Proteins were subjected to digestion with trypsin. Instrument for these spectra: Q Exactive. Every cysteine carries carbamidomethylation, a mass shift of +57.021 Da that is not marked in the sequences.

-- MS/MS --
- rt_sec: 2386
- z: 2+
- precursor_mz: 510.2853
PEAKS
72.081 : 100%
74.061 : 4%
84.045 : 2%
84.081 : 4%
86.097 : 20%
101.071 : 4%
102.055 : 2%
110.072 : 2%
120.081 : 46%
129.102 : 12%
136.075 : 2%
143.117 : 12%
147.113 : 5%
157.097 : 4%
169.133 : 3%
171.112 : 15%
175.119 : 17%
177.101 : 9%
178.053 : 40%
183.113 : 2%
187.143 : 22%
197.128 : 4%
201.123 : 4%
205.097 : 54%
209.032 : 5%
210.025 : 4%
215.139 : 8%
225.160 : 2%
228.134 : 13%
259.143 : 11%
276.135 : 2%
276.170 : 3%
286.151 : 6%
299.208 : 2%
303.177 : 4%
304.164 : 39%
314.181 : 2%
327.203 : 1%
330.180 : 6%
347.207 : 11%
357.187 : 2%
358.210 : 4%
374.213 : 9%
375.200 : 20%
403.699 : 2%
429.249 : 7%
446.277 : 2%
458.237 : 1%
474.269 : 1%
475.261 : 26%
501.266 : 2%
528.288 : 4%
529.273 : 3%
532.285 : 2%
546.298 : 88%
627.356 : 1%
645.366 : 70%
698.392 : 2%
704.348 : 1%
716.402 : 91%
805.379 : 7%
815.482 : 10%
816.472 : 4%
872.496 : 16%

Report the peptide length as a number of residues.
The peptide has 10 residues.

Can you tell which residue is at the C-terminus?
Arginine, i.e. R.

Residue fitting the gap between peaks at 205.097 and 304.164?
Gap 99.067: valine (V), residue mass 99.068.

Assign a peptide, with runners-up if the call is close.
{"FGVAVATAQR": 0.99}

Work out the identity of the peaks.
y(1)	175.119
y(2)	303.177
y(3)	374.213
y(4)	475.261
y(5)	546.298
y(6)	645.366
y(7)	716.402
y(9)	872.496
b(2)	205.097
b(3)	304.164
b(4)	375.200
b(5)	474.269
y(4)-NH3	458.237
y(5)-H2O	528.288
y(5)-NH3	529.273
y(6)-H2O	627.356
y(6)-H2O++	314.181
y(7)-H2O	698.392
b(3)-H2O	286.151
a(2)	177.101
a(3)	276.170
a(4)	347.207
a(5)	446.277
GV-CO internal	129.102
VA-CO internal	143.117
GV internal	157.097
VA internal	171.112
GVA internal	228.134
GVAV internal	327.203
imm(V)	72.081
imm(T)	74.061
imm(Q-NH3)	84.045
imm(Q)	101.071
imm(F)	120.081

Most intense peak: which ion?
The peak at m/z 72.081 is imm(V): the immonium ion of valine.

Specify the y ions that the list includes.
y1, y2, y3, y4, y5, y6, y7 and y9.